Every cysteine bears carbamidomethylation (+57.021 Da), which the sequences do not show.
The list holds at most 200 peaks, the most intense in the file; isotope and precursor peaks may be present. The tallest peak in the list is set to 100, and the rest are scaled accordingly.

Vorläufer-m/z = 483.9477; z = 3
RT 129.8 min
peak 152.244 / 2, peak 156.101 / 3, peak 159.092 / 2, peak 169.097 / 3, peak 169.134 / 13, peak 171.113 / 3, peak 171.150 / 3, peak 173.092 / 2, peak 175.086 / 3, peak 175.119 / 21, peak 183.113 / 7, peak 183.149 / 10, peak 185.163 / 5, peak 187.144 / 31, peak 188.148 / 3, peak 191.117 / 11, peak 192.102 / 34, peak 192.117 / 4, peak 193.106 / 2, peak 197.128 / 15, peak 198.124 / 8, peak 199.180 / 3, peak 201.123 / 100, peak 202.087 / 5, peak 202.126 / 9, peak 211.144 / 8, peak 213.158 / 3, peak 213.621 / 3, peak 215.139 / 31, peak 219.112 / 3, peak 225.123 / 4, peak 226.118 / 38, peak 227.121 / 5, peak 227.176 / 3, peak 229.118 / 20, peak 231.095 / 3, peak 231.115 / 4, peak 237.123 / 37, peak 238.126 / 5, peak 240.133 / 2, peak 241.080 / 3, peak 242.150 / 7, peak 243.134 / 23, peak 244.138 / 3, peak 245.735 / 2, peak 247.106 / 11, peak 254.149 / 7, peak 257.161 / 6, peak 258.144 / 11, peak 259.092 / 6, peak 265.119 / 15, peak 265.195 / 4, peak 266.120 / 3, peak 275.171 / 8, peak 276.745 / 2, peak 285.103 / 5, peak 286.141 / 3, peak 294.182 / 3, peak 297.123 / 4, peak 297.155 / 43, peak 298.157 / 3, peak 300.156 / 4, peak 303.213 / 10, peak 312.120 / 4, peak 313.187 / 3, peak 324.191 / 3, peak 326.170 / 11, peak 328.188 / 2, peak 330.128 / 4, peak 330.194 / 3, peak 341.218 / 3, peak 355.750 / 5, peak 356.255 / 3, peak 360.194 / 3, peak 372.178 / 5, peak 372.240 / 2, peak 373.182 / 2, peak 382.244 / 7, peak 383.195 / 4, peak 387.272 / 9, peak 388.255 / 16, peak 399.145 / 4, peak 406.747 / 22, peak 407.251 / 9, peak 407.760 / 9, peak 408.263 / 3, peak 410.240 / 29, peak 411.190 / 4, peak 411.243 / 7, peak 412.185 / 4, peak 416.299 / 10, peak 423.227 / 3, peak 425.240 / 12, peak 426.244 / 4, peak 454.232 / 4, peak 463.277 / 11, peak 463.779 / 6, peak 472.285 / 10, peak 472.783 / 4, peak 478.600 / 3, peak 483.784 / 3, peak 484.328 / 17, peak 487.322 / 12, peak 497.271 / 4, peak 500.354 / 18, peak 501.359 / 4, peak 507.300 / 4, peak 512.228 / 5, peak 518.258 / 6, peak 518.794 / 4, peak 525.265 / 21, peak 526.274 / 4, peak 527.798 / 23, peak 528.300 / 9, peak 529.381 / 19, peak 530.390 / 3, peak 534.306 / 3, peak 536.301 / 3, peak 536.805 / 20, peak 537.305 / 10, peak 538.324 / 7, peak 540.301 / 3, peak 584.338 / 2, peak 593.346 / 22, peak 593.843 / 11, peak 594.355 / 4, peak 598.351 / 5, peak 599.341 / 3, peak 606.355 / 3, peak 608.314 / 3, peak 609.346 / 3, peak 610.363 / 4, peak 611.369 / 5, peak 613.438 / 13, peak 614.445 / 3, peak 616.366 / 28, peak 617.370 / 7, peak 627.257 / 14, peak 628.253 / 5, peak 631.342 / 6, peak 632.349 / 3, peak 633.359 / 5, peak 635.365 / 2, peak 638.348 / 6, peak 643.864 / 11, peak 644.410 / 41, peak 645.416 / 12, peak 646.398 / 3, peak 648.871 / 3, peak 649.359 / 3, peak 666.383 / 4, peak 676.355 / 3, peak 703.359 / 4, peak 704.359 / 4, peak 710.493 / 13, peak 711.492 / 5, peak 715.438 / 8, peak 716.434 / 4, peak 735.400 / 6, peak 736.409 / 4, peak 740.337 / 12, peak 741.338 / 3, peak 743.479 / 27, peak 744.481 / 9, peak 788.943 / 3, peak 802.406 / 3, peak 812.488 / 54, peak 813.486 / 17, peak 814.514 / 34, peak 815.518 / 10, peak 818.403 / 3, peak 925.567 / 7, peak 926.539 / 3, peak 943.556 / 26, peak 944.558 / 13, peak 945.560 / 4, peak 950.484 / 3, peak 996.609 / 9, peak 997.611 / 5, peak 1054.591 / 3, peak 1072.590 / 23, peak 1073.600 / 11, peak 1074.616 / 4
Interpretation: DLPQALPVEVLQK - 0.99
Error: -1.8 ppm
Intensity explained: 32%
Cleavages seen: 10 of 12
Observed mass: 1448.821 Da
Order not fixed by the main ion series: D1-L2, Q12-K13
Peaks accounted for:
a(2)+: 201.123
a(2)+ iso1: 202.126
b(2)+: 229.118
y(2)-H2O+: 257.161
y(2)-NH3+: 258.144
y(2)+: 275.171
int. PQA: 297.155
int. PQA iso1: 298.157
int. QAL: 313.187
b(3)+: 326.170
int. VEV: 328.188
int. VLQ: 341.218
y(3)+: 388.255
y(7)++: 406.747
y(7)++ iso1: 407.251
int. LPQA: 410.240
int. LPQA iso1: 411.243
int. PVEV: 425.240
int. PVEV iso1: 426.244
b(4)+: 454.232
y(4)+: 487.322
a(5)+: 497.271
b(5)+: 525.265
int. PVEVL: 538.324
y(5)-H2O+: 598.351
y(5)-NH3+: 599.341
y(11)++: 611.369
y(5)+: 616.366
y(5)+ iso1: 617.370
b(6)+: 638.348
int. PVEVLQ: 666.383
y(6)+: 715.438
b(7)+: 735.400
b(7)+ iso1: 736.409
y(7)+: 812.488
y(7)+ iso1: 813.486
y(8)+: 925.567
y(9)+: 996.609
y(9)+ iso1: 997.611

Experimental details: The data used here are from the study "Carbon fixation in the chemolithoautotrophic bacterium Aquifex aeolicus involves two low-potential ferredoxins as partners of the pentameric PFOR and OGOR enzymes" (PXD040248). Sample source (organism): Aquifex aeolicus. Conditions of this sample: strain: VF5; material: cells; medium: SME mineral medium with thiosulfate under H2/CO2; time: late exponential phase; extract: total protein extract (5% SDS), S-Trap digestion. Digestion enzyme: trypsin. Precursors were fragmented using HCD; instrument: Q Exactive.